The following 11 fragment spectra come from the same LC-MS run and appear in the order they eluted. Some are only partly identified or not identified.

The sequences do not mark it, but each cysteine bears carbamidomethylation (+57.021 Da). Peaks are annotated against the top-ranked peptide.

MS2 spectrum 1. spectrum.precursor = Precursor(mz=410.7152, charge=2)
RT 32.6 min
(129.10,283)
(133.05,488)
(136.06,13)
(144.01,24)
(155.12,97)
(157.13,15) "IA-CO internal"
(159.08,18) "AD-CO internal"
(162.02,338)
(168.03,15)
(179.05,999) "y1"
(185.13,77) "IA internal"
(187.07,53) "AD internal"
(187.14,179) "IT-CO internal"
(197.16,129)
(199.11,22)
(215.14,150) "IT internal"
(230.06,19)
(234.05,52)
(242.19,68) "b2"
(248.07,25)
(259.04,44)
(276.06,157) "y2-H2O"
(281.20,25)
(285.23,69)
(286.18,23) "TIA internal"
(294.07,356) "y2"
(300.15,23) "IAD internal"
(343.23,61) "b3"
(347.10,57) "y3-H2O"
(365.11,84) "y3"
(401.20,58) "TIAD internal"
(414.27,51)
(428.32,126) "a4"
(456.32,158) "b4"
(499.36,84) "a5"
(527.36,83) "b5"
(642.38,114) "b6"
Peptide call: KITIADC
Confidence in the match: 0.98
PTMs: only the fixed ones
Backbone bonds with an ion: 5 of 6
Neutral mass: 819.416 Da

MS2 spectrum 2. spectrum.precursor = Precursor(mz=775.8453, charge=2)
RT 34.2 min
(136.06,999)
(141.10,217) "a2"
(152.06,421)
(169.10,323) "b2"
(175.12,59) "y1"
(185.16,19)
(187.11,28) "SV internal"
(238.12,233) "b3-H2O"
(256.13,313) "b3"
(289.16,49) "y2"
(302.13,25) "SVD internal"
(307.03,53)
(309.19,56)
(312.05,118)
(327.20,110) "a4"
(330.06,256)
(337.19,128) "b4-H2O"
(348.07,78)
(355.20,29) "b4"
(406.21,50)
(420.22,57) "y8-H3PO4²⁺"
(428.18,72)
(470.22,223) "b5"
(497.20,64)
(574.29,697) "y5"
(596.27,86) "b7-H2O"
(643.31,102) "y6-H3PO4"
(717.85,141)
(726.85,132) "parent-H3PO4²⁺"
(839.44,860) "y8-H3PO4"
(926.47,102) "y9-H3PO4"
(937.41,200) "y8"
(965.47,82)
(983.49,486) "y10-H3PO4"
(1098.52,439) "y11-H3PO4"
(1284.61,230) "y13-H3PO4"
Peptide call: PASVDGSPVS[+79.9663]PSTNR
Confidence in the match: 0.99
PTMs: phosphorylation on S10
Backbone bonds with an ion: 8 of 14
Neutral mass: 1549.676 Da

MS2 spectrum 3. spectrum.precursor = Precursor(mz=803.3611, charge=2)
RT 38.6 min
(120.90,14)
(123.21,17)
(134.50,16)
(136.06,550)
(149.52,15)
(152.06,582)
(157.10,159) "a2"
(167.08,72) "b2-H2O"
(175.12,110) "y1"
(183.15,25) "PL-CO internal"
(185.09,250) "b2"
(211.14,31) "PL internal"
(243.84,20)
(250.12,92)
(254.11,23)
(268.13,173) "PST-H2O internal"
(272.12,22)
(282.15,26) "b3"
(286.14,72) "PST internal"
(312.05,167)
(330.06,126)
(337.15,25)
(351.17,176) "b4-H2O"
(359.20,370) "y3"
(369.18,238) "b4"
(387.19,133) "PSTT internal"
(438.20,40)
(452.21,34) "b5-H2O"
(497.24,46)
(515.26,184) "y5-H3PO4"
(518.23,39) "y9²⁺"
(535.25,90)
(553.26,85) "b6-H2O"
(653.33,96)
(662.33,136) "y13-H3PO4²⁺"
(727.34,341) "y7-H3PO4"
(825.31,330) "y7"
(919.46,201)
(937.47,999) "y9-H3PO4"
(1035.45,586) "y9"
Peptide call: PSPSTTPLPDSS[+79.9663]PSR
Confidence in the match: 0.90
Lower-ranked matches: PSPSTTPLPDS[+79.9663]SPSR - 0.10
PTMs: phosphorylation on S12
Backbone bonds with an ion: 7 of 14
Neutral mass: 1604.708 Da

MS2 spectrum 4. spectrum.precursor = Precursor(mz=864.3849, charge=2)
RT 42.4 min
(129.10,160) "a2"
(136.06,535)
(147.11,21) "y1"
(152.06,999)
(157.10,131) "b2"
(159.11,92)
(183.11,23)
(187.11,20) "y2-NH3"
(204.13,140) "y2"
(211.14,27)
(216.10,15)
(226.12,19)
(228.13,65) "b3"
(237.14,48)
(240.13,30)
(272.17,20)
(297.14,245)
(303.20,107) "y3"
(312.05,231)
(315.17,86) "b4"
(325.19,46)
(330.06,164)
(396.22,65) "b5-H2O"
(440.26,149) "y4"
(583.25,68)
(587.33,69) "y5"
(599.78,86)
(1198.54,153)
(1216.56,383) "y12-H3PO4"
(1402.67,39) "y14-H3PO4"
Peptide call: GVASVES[+79.9663]SSGEAFHVGK
Confidence in the match: 0.40
Lower-ranked matches: GVASVESSS[+79.9663]GEAFHVGK - 0.30; GVASVESS[+79.9663]SGEAFHVGK - 0.25
Neutral mass: 1726.755 Da

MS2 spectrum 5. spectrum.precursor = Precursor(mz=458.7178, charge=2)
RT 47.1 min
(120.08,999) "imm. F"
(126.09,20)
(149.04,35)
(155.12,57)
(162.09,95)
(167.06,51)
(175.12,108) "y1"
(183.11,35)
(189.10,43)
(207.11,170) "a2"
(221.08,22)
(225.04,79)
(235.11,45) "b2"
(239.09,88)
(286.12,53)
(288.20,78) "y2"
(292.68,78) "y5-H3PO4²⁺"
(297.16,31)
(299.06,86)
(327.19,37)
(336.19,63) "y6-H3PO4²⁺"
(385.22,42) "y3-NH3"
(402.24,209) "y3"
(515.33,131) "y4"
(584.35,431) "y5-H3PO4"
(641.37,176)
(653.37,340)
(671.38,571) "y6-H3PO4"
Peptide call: FSS[+79.9663]LNLR
Confidence in the match: 0.99
PTMs: phosphorylation on S3
Backbone bonds with an ion: 5 of 6
Neutral mass: 915.421 Da

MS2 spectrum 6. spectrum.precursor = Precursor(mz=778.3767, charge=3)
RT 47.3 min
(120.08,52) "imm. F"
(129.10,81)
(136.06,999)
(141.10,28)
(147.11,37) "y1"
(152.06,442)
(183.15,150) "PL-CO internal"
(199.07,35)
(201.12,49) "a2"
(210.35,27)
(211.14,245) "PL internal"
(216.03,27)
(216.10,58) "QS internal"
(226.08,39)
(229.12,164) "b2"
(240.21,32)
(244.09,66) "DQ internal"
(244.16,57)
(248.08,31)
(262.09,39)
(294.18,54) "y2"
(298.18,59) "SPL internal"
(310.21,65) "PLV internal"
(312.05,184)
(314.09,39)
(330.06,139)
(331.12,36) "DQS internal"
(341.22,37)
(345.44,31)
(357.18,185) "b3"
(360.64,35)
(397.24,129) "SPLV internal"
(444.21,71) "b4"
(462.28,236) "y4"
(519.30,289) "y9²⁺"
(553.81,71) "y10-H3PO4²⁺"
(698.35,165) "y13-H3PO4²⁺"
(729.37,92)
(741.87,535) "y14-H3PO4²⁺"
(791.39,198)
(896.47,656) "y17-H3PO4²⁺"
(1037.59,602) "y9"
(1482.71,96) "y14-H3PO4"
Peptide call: LDQSPLVSSSDS[+79.9663]PPRPQPAFK
Confidence in the match: 0.95
PTMs: phosphorylation on S12
Backbone bonds with an ion: 7 of 20
Neutral mass: 2332.108 Da

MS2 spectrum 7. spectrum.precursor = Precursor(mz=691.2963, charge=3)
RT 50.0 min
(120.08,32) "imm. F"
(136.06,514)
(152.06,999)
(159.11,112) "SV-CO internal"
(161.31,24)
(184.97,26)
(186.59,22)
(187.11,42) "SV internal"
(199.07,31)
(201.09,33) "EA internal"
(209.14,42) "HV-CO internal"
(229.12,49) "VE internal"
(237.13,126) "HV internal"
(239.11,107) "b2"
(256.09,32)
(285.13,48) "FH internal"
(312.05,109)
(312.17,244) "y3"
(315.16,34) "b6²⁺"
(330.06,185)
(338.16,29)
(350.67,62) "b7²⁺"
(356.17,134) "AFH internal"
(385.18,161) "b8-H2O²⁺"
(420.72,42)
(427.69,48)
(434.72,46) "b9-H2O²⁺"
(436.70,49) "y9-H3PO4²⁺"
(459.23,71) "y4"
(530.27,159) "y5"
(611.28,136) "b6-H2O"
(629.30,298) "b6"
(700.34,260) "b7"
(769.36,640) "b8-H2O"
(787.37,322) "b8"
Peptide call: HTFSGVASVESSS[+79.9663]GEAFHVG
Confidence in the match: 0.45
Lower-ranked matches: HTFSGVASVESS[+79.9663]SGEAFHVG - 0.25; HTFSGVASVES[+79.9663]SSGEAFHVG - 0.10; HTFSGVAS[+79.9663]VESSSGEAFHVG - 0.05
Neutral mass: 2070.867 Da

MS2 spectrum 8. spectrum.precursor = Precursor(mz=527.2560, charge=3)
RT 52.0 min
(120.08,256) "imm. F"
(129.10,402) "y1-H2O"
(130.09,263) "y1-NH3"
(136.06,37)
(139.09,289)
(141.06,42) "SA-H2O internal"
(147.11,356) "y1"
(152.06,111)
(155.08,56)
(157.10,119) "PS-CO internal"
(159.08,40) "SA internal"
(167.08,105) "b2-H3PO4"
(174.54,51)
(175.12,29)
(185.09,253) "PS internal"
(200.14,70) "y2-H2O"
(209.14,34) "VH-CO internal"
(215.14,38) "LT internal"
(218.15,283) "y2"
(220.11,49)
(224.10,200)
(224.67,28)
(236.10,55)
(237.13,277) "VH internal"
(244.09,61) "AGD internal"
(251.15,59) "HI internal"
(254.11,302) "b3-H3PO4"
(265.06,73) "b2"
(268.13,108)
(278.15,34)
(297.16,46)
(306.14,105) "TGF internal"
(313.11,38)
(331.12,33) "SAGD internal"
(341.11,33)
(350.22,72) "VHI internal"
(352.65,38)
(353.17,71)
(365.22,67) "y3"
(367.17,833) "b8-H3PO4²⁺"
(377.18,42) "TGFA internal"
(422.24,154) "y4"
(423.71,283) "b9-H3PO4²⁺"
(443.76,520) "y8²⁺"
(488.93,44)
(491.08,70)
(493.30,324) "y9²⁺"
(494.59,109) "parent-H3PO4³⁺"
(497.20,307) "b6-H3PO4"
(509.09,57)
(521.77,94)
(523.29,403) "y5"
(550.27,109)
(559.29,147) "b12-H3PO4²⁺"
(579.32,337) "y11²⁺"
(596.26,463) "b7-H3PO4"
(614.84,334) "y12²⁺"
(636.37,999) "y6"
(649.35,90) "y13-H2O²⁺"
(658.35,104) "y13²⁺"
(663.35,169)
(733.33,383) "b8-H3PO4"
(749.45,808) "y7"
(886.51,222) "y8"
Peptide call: S[+79.9663]PSAGDVHILTGFAK
Confidence in the match: 0.98
PTMs: phosphorylation on S1
Backbone bonds with an ion: 12 of 14
Neutral mass: 1578.746 Da

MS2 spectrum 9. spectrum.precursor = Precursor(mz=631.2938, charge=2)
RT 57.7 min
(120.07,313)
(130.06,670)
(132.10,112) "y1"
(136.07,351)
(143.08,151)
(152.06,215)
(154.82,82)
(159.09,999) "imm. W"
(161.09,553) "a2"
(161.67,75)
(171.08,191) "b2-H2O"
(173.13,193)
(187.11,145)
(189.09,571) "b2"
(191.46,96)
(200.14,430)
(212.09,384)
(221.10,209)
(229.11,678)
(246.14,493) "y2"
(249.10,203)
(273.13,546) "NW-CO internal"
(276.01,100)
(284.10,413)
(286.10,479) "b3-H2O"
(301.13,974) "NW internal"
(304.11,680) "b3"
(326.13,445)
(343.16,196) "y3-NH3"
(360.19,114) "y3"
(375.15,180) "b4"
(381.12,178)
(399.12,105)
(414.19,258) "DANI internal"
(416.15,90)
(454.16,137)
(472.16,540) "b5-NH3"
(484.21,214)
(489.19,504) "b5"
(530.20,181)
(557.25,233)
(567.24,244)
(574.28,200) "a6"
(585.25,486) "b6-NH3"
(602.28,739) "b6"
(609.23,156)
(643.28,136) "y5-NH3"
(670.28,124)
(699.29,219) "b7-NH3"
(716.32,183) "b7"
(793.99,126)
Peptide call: TSDANINWNNL
Confidence in the match: 0.99
PTMs: none
Backbone bonds with an ion: 9 of 10
Neutral mass: 1260.573 Da

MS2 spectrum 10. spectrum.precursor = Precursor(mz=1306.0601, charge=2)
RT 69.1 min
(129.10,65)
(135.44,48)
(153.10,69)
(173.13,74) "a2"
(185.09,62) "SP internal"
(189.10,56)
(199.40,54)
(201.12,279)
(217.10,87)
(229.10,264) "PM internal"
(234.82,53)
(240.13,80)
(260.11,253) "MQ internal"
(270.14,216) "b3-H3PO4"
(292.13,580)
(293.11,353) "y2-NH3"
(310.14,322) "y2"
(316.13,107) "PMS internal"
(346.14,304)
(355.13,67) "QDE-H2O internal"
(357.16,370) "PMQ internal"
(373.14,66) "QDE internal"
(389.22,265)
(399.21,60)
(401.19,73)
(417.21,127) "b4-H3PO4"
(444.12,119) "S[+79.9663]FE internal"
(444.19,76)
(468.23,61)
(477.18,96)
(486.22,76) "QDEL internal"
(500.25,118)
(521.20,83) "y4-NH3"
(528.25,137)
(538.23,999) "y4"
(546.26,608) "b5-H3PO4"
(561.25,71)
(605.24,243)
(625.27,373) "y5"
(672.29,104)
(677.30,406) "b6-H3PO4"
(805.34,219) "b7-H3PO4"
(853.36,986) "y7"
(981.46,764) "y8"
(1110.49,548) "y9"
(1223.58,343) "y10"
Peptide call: SLS[+79.9663]FEMQQDELIEKPMSPMQY
Confidence in the match: 0.80
Lower-ranked matches: S[+79.9663]LSFEMQQDELIEKPMSPMQY - 0.20
Neutral mass: 2610.106 Da

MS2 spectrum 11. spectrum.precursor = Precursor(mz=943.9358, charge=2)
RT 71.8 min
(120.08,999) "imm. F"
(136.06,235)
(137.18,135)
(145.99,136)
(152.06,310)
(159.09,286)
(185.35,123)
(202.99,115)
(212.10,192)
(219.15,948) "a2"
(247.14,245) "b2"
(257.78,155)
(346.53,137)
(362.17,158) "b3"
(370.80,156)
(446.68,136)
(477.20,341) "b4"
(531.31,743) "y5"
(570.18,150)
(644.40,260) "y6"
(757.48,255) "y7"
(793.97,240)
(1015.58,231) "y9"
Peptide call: FVDDVS[+79.9663]EEELLGDVLK
Confidence in the match: 0.90
PTMs: phosphorylation on S6
Backbone bonds with an ion: 7 of 15
Neutral mass: 1885.857 Da

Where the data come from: Derived from Homo sapiens. Sample conditions: material: cancer cell line. The protease here was trypsin. Source instrument: Q Exactive Plus.